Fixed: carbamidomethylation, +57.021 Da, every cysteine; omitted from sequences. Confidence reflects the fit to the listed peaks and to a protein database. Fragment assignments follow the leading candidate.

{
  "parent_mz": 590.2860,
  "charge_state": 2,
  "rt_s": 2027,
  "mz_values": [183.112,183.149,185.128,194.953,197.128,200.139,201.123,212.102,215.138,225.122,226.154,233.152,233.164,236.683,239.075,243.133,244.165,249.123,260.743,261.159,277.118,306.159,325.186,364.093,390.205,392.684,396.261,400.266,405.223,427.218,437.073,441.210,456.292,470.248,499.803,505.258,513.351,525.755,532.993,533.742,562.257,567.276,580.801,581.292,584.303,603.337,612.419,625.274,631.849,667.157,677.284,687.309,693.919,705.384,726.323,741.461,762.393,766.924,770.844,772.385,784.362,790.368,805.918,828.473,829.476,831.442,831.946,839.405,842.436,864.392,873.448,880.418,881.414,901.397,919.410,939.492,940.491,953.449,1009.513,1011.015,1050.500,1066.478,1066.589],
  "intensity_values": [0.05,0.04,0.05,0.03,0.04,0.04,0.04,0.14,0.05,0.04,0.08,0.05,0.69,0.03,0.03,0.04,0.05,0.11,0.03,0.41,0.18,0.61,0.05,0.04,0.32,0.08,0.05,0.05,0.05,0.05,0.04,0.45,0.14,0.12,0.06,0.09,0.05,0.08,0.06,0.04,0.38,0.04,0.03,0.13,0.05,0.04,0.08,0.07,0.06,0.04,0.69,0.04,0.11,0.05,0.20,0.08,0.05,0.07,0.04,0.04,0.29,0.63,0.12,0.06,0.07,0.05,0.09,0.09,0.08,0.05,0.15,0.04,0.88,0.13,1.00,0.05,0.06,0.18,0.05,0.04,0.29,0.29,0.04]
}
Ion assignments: y8+ (919.41); a2+ (233.16); y6+ (677.28); b7+ (790.37); b2+ (261.16); y5+ (562.26); b3+ (390.21); y9+ (1066.48); y8-H2O+ (901.40); y9++ (533.74)
Ranked matches:
- IFEIDGDSQR (99%)
Modifications: none
Theoretical neutral mass: 1178.5568 Da
Precursor error: +0.6 ppm
Backbone bonds with an ion: 6 of 9
From protein: Protein transport protein SEC13 (SEC13, G0SA60)
Location: 43-52
Measured neutral mass: 1178.557 Da
Residues the ladder does not order: G6-D7, S8-R10
Another precursor seems to contribute: GPLHPVQVPPSSDPIAR, charge 3, m/z 589.66; its peaks: b4+ (405.22); y4+ (456.29); b8+ (828.47); y8+ (842.44); y9+ (939.49)

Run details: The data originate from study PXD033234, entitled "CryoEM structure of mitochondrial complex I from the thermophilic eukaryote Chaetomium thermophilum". organism=Thermochaetoides thermophila. Recorded for this sample: material: purified mitochondrial complex I. Digestion enzyme: trypsin. Instrument used: Orbitrap Fusion Lumos. Fragmentation used: HCD.